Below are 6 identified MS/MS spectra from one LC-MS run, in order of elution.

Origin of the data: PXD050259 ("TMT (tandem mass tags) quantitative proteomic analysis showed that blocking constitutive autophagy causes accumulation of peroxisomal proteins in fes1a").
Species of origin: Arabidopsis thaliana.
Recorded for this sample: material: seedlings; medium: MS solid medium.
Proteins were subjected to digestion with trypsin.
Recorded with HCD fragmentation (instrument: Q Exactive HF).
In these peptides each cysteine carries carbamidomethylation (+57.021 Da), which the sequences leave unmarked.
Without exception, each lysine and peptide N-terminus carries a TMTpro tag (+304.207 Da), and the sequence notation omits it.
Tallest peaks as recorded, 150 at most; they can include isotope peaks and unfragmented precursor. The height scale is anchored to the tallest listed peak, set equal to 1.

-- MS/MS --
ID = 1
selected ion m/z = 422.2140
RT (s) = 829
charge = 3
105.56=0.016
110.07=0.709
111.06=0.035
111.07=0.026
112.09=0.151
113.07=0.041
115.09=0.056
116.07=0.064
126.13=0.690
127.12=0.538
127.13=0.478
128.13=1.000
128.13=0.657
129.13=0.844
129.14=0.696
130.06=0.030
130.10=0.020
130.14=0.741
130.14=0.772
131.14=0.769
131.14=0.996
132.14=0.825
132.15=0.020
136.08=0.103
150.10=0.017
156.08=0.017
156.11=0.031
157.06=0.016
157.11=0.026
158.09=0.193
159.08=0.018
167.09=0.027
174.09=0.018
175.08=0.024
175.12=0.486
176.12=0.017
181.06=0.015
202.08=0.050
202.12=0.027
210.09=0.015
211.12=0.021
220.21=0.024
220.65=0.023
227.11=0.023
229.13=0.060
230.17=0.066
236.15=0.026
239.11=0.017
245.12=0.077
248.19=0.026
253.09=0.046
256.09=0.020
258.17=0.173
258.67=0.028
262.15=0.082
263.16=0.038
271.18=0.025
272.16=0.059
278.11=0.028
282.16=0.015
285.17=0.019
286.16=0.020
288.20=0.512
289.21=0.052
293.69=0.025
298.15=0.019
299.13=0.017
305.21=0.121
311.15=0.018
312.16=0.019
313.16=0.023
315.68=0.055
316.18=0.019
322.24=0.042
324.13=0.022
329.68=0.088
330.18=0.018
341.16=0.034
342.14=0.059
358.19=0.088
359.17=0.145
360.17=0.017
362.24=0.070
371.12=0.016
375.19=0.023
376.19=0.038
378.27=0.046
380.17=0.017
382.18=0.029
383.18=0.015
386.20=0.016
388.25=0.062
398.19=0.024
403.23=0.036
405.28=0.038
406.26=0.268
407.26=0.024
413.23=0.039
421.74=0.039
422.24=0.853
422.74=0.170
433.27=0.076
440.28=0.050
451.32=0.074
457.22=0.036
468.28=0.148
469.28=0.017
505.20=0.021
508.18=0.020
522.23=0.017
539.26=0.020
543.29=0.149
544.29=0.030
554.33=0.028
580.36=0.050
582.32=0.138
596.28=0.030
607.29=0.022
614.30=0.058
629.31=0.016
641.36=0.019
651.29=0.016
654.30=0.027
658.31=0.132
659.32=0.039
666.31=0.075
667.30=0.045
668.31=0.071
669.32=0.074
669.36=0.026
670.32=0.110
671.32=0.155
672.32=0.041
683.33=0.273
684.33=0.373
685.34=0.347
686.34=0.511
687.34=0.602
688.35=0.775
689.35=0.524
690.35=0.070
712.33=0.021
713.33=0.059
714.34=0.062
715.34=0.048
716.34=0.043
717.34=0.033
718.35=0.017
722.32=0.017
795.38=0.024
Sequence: THDGM[Oxidation]DLR
Assignment confidence: confident, 99%
Other contenders: nothing close
Interpreted peaks: y1 = 175.12, y2 = 288.20, y3 = 403.23, y3^2 = 202.12, y5 = 607.29, y6 = 722.32, b1 = 406.26, b2^2 = 272.16, b3^2 = 329.68, b4^2 = 358.19, y1-H2O = 157.11, y1-NH3 = 158.09, y2-NH3 = 271.18, y3-NH3 = 386.20, y5-CH4SO = 543.29, y6-CH4SO = 658.31, b2-H2O^2 = 263.16, a1 = 378.27, imm(H) = 110.07, imm(R-NH3) = 112.09, cleaved tag = 305.21, tag reporter = 126.13, tag reporter = 127.12, tag reporter = 127.13, tag reporter = 128.13, tag reporter = 128.13, tag reporter = 129.13, tag reporter = 129.14, tag reporter = 130.14, tag reporter = 130.14, tag reporter = 131.14, tag reporter = 131.14, tag reporter = 132.14, tag reporter = 132.15, imm(H) M+1 = 111.07, y1 M+1 = 176.12, y2 M+1 = 289.21, b3^2 M+1 = 330.18, b1 M+1 = 407.26, y5-CH4SO M+1 = 544.29, y6-CH4SO M+1 = 659.32

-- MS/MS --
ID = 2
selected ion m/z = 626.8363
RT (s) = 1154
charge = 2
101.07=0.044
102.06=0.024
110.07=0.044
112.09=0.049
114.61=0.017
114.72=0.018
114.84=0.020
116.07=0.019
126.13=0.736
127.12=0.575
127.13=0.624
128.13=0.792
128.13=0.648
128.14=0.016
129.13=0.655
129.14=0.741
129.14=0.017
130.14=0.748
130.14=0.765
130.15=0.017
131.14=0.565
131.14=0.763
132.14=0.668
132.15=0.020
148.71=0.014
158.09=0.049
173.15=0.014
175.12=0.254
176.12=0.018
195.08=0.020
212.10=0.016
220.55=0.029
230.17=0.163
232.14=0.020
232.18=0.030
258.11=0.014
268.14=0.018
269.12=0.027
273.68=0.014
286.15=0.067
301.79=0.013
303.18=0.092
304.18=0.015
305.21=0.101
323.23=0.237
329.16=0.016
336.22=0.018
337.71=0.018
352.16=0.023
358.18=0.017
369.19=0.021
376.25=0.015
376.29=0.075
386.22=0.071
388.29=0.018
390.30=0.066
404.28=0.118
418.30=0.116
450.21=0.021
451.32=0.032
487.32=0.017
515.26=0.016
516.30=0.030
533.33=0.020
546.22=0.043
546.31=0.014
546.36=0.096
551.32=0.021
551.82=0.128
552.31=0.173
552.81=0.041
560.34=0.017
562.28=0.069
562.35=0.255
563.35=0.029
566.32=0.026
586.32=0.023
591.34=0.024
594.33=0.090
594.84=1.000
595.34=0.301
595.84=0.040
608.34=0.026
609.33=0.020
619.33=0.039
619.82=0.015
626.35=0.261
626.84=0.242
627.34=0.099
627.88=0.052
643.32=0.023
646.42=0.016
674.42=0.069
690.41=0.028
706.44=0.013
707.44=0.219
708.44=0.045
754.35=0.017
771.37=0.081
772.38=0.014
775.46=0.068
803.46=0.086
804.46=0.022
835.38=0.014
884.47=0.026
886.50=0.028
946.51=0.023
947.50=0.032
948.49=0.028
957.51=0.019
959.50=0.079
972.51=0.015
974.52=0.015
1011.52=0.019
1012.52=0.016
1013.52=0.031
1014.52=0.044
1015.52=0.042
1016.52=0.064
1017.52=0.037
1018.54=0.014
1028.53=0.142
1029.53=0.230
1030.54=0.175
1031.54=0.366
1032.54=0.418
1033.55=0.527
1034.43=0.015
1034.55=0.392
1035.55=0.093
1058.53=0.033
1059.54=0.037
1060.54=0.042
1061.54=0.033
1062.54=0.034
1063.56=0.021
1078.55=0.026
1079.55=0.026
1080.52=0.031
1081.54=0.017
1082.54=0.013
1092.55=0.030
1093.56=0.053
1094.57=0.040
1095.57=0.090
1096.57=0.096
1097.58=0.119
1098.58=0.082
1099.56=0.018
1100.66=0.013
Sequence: IQQEM[Oxidation]QR
Assignment confidence: probable, 90%
Other contenders: nothing close
Interpreted peaks: y1 = 175.12, y2 = 303.18, y3 = 450.21, b1 = 418.30, b2 = 546.36, b3 = 674.42, b4 = 803.46, b6 = 1078.55, y1-NH3 = 158.09, y2-NH3 = 286.15, y3-CH4SO = 386.22, y4-CH4SO = 515.26, y5-CH4SO = 643.32, y6-CH4SO = 771.37, b5-CH4SO = 886.50, b6-H2O = 1060.54, a1 = 390.30, a3 = 646.42, a4 = 775.46, prec-CH4SO^2 = 594.84, prec^2 = 626.84, imm(Q) = 101.07, imm(E) = 102.06, imm(R-NH3) = 112.09, cleaved tag = 305.21, tag reporter = 126.13, tag reporter = 127.12, tag reporter = 127.13, tag reporter = 128.13, tag reporter = 128.13, tag reporter = 128.14, tag reporter = 129.13, tag reporter = 129.14, tag reporter = 129.14, tag reporter = 130.14, tag reporter = 130.14, tag reporter = 130.15, tag reporter = 131.14, tag reporter = 131.14, tag reporter = 132.14, tag reporter = 132.15, y1 M+1 = 176.12, y2 M+1 = 304.18, prec-CH4SO^2 M+1 = 595.34, prec-CH4SO^2 M+2 = 595.84, prec^2 M+1 = 627.34, y6-CH4SO M+1 = 772.38, b4 M+1 = 804.46, b6-H2O M+1 = 1061.54, b6-H2O M+2 = 1062.54, b6 M+1 = 1079.55

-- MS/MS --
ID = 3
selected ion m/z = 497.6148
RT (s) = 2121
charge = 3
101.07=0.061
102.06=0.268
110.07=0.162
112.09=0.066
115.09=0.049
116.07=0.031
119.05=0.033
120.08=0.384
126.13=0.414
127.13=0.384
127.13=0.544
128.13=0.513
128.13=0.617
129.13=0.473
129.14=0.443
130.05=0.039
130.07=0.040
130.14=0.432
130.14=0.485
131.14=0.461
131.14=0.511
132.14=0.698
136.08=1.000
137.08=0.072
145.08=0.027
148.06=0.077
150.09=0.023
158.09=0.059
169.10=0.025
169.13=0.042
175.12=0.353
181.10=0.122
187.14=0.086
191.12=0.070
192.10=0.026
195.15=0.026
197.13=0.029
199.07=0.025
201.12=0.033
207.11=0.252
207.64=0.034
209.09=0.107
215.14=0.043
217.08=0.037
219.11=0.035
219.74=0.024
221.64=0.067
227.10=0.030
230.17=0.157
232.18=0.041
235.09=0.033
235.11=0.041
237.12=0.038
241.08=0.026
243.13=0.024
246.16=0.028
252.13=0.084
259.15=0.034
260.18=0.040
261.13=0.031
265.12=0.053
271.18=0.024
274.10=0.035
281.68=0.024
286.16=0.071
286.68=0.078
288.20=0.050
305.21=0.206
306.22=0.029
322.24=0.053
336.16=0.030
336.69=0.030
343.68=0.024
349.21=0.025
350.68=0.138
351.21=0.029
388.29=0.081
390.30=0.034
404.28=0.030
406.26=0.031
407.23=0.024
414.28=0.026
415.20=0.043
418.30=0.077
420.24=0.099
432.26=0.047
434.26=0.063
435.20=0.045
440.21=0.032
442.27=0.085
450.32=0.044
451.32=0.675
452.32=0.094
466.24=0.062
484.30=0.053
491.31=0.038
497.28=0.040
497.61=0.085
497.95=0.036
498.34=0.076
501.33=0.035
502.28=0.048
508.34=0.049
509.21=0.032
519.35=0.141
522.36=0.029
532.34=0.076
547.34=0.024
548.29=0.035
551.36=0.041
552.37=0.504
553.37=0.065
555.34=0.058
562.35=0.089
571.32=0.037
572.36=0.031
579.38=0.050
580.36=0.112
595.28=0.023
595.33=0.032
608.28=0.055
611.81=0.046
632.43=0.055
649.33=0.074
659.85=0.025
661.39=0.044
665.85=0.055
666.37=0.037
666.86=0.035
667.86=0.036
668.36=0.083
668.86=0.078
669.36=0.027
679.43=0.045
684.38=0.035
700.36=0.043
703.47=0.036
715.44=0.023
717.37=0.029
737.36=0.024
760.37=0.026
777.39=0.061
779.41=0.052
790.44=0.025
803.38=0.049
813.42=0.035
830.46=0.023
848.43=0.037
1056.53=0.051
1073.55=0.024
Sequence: LNEEEAGRLR
Assignment confidence: probable, 90%
Other contenders: nothing close
Interpreted peaks: y1 = 175.12, y2 = 288.20, y4 = 501.33, y5 = 572.36, y5^2 = 286.68, y6^2 = 351.21, y7 = 830.46, b1 = 418.30, b2 = 532.34, b3 = 661.39, b4 = 790.44, y1-NH3 = 158.09, y2-NH3 = 271.18, y4-NH3 = 484.30, y5-NH3 = 555.34, y6-NH3 = 684.38, y7-NH3 = 813.42, a1 = 390.30, prec^3 = 497.61, imm(E) = 102.06, imm(R-NH3) = 112.09, cleaved tag = 305.21, tag reporter = 126.13, tag reporter = 127.13, tag reporter = 127.13, tag reporter = 128.13, tag reporter = 128.13, tag reporter = 129.13, tag reporter = 129.14, tag reporter = 130.14, tag reporter = 130.14, tag reporter = 131.14, tag reporter = 131.14, tag reporter = 132.14, cleaved tag M+1 = 306.22, prec^3 M+1 = 497.95

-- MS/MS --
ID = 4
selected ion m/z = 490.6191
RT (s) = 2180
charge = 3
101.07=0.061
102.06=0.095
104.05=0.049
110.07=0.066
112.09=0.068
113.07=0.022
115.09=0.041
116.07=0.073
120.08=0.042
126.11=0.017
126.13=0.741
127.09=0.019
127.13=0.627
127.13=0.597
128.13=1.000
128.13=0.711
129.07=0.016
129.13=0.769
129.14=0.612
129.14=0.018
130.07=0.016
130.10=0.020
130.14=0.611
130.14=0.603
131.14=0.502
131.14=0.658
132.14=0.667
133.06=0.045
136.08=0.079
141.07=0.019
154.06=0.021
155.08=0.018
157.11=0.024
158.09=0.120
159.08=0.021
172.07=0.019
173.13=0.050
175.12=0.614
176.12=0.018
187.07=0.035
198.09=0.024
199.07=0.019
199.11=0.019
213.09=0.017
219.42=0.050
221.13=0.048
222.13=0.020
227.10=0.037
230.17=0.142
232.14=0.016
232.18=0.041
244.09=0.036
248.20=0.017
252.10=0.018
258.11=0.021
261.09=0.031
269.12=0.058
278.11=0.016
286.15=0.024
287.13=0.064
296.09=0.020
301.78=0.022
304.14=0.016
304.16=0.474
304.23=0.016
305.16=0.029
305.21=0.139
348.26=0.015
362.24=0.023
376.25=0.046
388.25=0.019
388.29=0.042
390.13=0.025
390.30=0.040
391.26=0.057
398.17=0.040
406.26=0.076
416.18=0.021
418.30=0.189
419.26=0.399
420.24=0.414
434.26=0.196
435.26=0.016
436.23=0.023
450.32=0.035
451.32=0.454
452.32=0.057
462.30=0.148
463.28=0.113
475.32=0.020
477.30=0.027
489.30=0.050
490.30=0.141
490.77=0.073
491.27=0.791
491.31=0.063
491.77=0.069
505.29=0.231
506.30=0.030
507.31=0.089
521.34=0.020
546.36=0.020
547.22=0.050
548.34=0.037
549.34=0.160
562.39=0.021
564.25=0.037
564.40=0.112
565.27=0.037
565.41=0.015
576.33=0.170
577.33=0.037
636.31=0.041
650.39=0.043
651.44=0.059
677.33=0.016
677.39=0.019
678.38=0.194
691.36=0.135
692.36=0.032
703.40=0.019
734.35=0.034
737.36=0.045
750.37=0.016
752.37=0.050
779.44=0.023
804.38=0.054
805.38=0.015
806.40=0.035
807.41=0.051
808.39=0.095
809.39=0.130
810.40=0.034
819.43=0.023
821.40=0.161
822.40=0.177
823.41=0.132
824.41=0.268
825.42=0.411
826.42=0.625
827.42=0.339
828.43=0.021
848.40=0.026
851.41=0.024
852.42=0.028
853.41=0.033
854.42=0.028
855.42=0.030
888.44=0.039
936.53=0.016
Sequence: EAADQSLK
Assignment confidence: confident, 99%
Other contenders: nothing close
Interpreted peaks: y1 = 451.32, y2 = 564.40, y3 = 651.44, b1 = 434.26, b2 = 505.29, b3 = 576.33, b4 = 691.36, b6-H2O = 888.44, a1 = 406.26, a2 = 477.30, a3 = 548.34, imm(Q) = 101.07, imm(E) = 102.06, cleaved tag = 305.21, tag reporter = 126.13, tag reporter = 127.13, tag reporter = 127.13, tag reporter = 128.13, tag reporter = 128.13, tag reporter = 129.13, tag reporter = 129.14, tag reporter = 129.14, tag reporter = 130.14, tag reporter = 130.14, tag reporter = 131.14, tag reporter = 131.14, tag reporter = 132.14, b1 M+1 = 435.26, y1 M+1 = 452.32, b2 M+1 = 506.30, y2 M+1 = 565.41, b3 M+1 = 577.33, b4 M+1 = 692.36

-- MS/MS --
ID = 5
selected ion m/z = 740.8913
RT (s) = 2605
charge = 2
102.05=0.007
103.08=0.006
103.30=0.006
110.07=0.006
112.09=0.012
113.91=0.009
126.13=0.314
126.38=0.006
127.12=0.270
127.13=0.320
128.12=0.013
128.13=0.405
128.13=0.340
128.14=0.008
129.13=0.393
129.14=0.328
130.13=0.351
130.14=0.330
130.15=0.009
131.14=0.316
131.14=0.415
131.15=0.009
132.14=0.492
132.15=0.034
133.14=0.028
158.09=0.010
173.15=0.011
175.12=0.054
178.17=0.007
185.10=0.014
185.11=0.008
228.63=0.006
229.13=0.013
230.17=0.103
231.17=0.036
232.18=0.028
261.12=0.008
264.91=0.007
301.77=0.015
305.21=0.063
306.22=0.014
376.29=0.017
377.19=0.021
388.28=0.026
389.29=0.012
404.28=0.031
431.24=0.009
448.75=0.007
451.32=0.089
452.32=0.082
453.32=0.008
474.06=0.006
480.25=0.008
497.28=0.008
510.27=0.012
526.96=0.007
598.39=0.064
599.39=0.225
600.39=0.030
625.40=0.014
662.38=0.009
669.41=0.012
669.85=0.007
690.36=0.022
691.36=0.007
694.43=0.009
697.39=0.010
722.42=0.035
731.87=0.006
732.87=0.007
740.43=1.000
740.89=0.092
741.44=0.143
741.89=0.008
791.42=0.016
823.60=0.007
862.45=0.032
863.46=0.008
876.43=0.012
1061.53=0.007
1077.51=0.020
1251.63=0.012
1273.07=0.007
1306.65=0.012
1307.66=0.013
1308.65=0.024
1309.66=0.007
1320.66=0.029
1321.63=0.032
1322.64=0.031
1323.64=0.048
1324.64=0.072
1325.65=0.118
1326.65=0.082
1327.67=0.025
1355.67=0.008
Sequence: VSNGEAIEMAR
Assignment confidence: confident, 99%
Other contenders: nothing close
Interpreted peaks: y1 = 175.12, y3 = 377.19, y6 = 690.36, y8 = 876.43, y10 = 1077.51, b1 = 404.28, b4 = 662.38, b5 = 791.42, b6 = 862.45, b10 = 1306.65, y1-NH3 = 158.09, y2-NH3 = 229.13, a1 = 376.29, prec^2 = 740.89, imm(E) = 102.05, imm(R-NH3) = 112.09, cleaved tag = 305.21, tag reporter = 126.13, tag reporter = 127.12, tag reporter = 127.13, tag reporter = 128.12, tag reporter = 128.13, tag reporter = 128.13, tag reporter = 128.14, tag reporter = 129.13, tag reporter = 129.14, tag reporter = 130.13, tag reporter = 130.14, tag reporter = 130.15, tag reporter = 131.14, tag reporter = 131.14, tag reporter = 131.15, tag reporter = 132.14, tag reporter = 132.15, tag reporter = 133.14, cleaved tag M+1 = 306.22, y6 M+1 = 691.36, b6 M+1 = 863.46, b10 M+1 = 1307.66

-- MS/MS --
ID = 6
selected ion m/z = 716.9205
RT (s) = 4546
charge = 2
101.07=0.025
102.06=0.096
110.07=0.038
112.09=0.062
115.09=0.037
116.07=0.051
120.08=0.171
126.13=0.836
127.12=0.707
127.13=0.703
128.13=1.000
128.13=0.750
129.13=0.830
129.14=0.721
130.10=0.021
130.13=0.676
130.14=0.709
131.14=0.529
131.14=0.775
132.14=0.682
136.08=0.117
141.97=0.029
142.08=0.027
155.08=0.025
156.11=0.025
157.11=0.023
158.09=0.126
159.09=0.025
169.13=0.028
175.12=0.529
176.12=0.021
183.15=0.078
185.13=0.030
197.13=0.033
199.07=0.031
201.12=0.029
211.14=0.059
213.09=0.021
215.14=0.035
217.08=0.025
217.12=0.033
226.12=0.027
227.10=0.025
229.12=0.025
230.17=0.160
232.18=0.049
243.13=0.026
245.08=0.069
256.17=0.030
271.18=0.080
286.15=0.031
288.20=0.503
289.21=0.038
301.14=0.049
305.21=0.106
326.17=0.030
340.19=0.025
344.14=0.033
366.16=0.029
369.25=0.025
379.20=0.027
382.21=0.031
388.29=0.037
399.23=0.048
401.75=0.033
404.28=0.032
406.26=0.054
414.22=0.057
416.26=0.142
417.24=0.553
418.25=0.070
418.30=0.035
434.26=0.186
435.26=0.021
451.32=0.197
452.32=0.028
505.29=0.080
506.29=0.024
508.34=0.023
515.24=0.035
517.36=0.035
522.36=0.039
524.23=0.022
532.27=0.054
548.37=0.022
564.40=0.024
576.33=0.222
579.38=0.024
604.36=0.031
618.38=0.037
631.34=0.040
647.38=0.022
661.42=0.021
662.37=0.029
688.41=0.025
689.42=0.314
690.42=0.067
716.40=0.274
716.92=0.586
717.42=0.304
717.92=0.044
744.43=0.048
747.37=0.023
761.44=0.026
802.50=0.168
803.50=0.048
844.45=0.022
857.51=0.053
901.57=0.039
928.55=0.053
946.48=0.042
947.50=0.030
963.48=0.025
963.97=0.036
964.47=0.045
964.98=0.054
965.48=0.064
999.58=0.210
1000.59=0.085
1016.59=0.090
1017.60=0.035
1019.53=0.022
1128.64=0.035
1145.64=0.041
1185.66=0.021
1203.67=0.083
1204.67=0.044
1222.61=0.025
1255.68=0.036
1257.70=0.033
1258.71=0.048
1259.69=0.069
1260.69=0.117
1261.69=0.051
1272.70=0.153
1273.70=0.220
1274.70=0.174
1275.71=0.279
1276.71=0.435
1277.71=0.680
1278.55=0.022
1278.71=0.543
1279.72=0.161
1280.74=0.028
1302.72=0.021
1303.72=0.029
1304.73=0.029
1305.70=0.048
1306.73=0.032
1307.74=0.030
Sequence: EAALLVDELR
Assignment confidence: confident, 99%
Other contenders: nothing close
Interpreted peaks: y1 = 175.12, y2 = 288.20, y3 = 417.24, y4 = 532.27, y5 = 631.34, y6 = 744.43, y7 = 857.51, y8 = 928.55, y9 = 999.58, b1 = 434.26, b2 = 505.29, b3 = 576.33, b4 = 689.42, b5 = 802.50, b6 = 901.57, b7 = 1016.59, b8 = 1145.64, b9 = 1258.71, y1-H2O = 157.11, y1-NH3 = 158.09, y2-NH3 = 271.18, y3-H2O = 399.23, y4-NH3 = 515.24, a1 = 406.26, a4 = 661.42, prec^2 = 716.92, int AL = 185.13, int EL-CO = 215.14, int DE-CO = 217.08, int EL = 243.13, int DE = 245.08, int AAL = 256.17, int VDE = 344.14, int AALL = 369.25, imm(E) = 102.06, imm(R-NH3) = 112.09, cleaved tag = 305.21, tag reporter = 126.13, tag reporter = 127.12, tag reporter = 127.13, tag reporter = 128.13, tag reporter = 128.13, tag reporter = 129.13, tag reporter = 129.14, tag reporter = 130.13, tag reporter = 130.14, tag reporter = 131.14, tag reporter = 131.14, tag reporter = 132.14, y1 M+1 = 176.12, y2 M+1 = 289.21, y3 M+1 = 418.25, b1 M+1 = 435.26, b2 M+1 = 506.29, b4 M+1 = 690.42, prec^2 M+1 = 717.42, prec^2 M+2 = 717.92, b5 M+1 = 803.50, y9 M+1 = 1000.59, b7 M+1 = 1017.60